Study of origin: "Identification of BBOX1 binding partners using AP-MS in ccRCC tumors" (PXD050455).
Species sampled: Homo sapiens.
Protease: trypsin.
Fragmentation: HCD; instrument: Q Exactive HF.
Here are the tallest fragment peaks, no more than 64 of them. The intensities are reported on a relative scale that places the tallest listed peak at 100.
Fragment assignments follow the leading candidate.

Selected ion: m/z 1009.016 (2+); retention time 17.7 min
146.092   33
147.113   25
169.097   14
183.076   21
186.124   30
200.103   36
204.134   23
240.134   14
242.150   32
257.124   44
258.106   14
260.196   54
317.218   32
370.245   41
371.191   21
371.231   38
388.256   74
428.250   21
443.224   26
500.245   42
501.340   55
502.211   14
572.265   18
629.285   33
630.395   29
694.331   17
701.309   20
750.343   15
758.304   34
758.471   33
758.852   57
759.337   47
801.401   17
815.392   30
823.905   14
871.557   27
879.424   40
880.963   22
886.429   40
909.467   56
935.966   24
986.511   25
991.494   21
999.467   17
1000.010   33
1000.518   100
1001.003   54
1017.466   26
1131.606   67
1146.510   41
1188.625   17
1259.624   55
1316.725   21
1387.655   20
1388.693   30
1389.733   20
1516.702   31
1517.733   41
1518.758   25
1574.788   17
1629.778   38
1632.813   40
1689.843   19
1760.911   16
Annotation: none
Likeliest peptide: unassigned
Observed mass: 2016.017 Da